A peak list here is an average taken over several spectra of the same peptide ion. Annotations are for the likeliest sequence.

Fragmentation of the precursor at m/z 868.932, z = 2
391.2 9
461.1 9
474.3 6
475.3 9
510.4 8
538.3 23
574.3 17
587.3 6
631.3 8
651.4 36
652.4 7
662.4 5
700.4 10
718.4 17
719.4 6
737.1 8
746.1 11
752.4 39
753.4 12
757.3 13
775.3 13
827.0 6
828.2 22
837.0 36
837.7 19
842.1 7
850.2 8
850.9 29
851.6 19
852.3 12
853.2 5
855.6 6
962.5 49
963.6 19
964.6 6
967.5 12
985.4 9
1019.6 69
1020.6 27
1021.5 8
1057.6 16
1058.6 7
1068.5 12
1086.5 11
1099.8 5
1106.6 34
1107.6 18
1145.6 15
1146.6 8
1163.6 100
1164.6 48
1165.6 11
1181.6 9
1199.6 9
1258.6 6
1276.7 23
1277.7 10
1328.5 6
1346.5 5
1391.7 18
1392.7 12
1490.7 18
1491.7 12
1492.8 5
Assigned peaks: 391.2 [y3]; 461.1 [b4]; 510.4 [y9++]; 538.3 [y4]; 574.3 [b5]; 631.3 [b6]; 651.4 [y5]; 652.4 [y5 iso1]; 700.4 [b7-H2O]; 718.4 [b7]; 719.4 [b7 iso1]; 737.1 [y14-H2O++]; 746.1 [y14++]; 752.4 [y6]; 753.4 [y6 iso1]; 757.3 [b8-H2O]; 775.3 [b8]; 962.5 [y8]; 963.6 [y8 iso1]; 967.5 [b10-H2O]; 985.4 [b10]; 1019.6 [y9]; 1020.6 [y9 iso1]; 1068.5 [b11-H2O]; 1086.5 [b11]; 1106.6 [y10]; 1107.6 [y10 iso1]; 1145.6 [y11-H2O]; 1163.6 [y11]; 1164.6 [y11 iso1]; 1181.6 [b12-H2O]; 1199.6 [b12]; 1258.6 [y12-H2O]; 1276.7 [y12]; 1277.7 [y12 iso1]; 1391.7 [y13]; 1392.7 [y13 iso1]; 1490.7 [y14]; 1491.7 [y14 iso1]
Plausible peptides: {"VM(ox)VDLGSGPLTLM(ox)TDR": "firm, 99%"}
Chemical formula: C72H125N19O26S2
Intensity explained: 74%
Backbone bonds with an ion: 11 of 15
Order not fixed by the main ion series: V1-M2, P9-L10, T14-R16

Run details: Source organism: Rattus norvegicus. The data were collected using CID fragmentation. Fragment tolerance: 0.5 m/z.